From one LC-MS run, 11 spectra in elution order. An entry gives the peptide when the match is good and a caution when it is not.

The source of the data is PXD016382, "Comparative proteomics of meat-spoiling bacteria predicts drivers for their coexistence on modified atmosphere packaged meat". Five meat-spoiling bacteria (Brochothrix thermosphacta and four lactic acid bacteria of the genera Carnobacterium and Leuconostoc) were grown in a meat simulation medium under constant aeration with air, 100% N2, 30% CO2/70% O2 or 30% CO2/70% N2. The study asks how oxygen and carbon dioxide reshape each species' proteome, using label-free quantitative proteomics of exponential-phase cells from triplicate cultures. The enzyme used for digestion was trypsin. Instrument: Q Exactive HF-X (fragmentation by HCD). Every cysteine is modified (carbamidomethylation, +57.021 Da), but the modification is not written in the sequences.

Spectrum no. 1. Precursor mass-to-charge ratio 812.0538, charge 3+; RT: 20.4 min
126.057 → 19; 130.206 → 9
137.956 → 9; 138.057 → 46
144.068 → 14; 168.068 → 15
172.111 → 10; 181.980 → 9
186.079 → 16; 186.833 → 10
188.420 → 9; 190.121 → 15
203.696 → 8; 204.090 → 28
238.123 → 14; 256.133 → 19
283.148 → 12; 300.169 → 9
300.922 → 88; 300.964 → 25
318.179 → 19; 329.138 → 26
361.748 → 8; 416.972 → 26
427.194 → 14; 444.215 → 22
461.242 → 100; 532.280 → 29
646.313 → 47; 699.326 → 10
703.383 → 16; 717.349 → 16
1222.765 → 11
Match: unidentified

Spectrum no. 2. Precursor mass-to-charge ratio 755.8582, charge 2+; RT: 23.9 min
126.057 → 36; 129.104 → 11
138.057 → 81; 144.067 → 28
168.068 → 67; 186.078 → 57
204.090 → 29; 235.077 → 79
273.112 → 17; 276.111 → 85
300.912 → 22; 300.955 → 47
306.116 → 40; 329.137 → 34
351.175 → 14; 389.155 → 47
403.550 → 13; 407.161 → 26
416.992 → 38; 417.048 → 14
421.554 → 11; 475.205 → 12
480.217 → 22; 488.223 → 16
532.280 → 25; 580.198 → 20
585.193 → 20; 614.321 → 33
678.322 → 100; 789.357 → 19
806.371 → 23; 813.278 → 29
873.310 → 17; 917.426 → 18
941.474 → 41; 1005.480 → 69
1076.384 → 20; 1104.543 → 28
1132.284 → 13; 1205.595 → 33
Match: not identified

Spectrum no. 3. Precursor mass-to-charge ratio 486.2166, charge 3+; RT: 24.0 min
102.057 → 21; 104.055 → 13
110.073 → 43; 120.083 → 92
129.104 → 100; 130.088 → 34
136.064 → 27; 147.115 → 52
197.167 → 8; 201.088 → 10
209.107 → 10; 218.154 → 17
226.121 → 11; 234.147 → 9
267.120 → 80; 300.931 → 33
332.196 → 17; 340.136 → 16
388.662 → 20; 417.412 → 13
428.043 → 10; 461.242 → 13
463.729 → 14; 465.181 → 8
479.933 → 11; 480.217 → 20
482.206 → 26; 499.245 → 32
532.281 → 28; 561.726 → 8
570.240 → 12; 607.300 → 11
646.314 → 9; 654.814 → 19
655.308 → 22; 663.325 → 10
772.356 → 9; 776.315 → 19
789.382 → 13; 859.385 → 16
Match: no confident match

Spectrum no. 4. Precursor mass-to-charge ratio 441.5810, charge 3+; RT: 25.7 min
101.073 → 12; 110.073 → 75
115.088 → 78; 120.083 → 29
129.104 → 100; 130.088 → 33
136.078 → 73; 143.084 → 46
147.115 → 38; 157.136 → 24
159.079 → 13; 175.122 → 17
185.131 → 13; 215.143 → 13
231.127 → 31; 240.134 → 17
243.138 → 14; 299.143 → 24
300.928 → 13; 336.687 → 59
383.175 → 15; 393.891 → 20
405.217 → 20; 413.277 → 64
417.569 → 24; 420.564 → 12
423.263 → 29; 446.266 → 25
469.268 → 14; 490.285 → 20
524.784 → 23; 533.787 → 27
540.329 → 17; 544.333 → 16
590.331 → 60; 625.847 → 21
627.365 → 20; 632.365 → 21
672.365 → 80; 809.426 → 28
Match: NRDKELGISYK 0.30
What each peak is: b2^2+ = 136.078 | y1 = 147.115 | y1-NH3 = 130.088 | y7 = 809.426 | y7^2+ = 405.217 | y8^2+ = 469.268

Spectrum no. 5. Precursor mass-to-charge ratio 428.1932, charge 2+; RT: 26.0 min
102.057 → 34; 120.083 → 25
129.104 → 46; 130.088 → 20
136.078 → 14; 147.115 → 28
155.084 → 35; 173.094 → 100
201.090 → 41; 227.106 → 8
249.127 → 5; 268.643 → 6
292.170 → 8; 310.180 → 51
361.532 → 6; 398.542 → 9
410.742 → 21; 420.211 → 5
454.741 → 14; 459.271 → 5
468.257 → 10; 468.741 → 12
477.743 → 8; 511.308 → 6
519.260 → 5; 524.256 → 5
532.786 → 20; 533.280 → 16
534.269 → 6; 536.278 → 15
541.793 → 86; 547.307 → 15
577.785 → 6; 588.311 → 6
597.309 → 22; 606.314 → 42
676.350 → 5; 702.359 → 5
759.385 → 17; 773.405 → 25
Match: unknown

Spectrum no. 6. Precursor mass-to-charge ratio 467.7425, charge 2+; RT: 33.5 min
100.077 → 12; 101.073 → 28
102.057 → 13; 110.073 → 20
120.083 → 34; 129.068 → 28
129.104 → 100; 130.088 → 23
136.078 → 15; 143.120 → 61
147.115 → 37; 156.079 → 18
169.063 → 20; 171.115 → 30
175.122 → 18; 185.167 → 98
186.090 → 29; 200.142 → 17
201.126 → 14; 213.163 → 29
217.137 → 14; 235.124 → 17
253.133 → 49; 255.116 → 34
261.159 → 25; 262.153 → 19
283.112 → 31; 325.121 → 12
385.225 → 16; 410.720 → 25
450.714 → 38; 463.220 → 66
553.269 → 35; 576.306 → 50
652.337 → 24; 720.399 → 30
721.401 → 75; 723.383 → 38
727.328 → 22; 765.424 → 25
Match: NPFISNDK 0.75
What each peak is: y4 = 463.220 | y5 = 576.306 | y1 = 147.115 | immonium F = 120.083 | y7^2+ = 410.720 | y1-NH3 = 130.088

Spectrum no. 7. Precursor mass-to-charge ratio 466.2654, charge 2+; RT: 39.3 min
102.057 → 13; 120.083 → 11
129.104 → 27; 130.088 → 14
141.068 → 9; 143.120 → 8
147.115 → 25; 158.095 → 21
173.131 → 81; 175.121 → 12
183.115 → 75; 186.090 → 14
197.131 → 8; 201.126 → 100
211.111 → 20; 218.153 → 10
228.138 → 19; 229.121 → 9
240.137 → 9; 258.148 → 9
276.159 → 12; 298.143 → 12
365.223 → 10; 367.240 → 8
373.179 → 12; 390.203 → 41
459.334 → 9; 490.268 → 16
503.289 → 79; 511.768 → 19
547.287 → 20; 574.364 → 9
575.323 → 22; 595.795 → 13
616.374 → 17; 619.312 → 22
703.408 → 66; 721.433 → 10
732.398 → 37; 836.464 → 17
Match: EVSLLNEK 0.99
What each peak is: a2 = 201.126 | y4 = 503.289 | y6 = 703.408 | y3 = 390.203 | y1-H2O = 129.104 | y1 = 147.115 | b2-H2O = 211.111 | internal LN = 228.138 | y5 = 616.374 | y1-NH3 = 130.088 | a1 = 102.057 | y2 = 276.159 | y3-NH3 = 373.179 | b3-H2O = 298.143 | y2-H2O = 258.148 | b2 = 229.121

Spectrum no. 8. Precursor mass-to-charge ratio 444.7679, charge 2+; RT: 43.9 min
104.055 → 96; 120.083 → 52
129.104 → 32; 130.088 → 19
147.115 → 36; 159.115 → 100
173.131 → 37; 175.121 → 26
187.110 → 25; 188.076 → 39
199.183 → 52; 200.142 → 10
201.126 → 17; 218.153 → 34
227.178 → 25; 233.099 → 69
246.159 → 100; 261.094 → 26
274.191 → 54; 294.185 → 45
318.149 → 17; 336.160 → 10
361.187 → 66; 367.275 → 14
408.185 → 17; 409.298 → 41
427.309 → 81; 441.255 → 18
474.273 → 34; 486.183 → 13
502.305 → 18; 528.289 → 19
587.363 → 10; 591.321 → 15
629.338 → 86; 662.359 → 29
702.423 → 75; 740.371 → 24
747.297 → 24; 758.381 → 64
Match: IIAPFEAK 0.80
What each peak is: a2 = 199.183 | immonium F = 120.083 | y1 = 147.115 | y2 = 218.153 | y1-H2O = 129.104 | y6 = 662.359 | b2 = 227.178 | y1-NH3 = 130.088 | y2-NH3 = 201.126 | y5 = 591.321 | y2-H2O = 200.142
Probable second peptide in the scan: CSHTFNLLDAR, 3+, precursor 445.22. Ions: y1 = 175.121 | y2 = 246.159 | y3 = 361.187 | y4 = 474.273 | b4 = 486.183 | y5 = 587.363 | b6 = 747.297

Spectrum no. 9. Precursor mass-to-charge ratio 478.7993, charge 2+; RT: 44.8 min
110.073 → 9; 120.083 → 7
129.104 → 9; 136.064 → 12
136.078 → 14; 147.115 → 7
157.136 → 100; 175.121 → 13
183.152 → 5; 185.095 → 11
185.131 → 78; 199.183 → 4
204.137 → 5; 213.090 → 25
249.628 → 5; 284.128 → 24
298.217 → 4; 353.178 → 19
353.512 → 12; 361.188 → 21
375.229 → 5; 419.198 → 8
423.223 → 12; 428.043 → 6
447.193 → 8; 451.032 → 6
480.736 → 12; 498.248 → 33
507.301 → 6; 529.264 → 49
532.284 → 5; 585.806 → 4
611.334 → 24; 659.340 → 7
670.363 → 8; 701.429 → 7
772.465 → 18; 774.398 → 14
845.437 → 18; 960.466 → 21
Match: ALAGGLVLDK 0.75
What each peak is: a2 = 157.136 | b2 = 185.131 | y8 = 772.465 | y1-H2O = 129.104 | y7 = 701.429 | y1 = 147.115 | y3 = 375.229

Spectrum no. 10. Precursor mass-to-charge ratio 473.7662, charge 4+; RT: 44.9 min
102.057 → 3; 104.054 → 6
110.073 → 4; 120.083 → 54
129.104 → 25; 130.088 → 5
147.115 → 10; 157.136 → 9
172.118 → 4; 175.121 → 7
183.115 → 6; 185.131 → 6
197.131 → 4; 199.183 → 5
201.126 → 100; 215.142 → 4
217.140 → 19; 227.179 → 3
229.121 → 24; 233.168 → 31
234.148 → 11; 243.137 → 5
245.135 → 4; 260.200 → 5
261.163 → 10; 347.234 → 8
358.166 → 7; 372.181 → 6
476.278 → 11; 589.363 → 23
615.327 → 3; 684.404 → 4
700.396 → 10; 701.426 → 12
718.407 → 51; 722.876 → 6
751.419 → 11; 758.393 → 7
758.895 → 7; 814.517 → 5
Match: unidentified

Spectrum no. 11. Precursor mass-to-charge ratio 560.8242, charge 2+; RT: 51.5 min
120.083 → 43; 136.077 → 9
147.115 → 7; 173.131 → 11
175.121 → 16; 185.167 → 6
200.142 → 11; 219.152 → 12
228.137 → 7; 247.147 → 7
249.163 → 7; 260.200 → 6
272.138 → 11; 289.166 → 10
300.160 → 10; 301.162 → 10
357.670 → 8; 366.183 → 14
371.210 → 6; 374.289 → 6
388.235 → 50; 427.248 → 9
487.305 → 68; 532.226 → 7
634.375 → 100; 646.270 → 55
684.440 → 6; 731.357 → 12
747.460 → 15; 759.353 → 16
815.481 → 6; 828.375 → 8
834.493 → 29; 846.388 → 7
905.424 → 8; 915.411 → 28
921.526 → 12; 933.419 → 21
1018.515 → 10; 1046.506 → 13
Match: IYEGIVDALK 0.25
What each peak is: immonium Y = 136.077 | a2 = 249.163 | y1 = 147.115 | y2 = 260.200